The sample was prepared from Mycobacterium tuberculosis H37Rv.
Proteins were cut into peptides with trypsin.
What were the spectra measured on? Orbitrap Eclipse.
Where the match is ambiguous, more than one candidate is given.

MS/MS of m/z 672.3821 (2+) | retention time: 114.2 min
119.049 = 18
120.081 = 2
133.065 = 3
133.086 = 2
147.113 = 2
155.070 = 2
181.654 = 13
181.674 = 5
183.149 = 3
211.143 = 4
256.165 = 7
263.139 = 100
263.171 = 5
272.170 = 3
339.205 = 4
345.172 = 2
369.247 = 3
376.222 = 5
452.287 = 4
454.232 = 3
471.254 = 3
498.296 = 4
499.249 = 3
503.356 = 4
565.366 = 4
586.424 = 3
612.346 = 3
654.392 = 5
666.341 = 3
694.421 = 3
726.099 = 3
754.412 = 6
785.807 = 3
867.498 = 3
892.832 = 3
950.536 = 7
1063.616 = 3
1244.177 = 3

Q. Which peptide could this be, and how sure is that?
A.
* AALLEQQLTLPF (99%)

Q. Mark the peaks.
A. 120.081 is immonium F; 183.149 is int(LP-28); 211.143 is int(LP); 256.165 is b3; 263.139 is y2; 369.247 is b4; 376.222 is y3; 471.254 is int(QQLT); 498.296 is b5; 499.249 is int(LEQQ); 754.412 is b7; 867.498 is b8; 950.536 is b9-18; 1063.616 is b10-18

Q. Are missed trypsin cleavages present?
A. No.

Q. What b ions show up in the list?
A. b3, b4, b5, b7 and b8.

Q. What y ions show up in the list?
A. y2 and y3.

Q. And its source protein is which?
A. Probable diacyglycerol O-acyltransferase tgs2 (tgs2, P9WKC7), residues 209 to 220.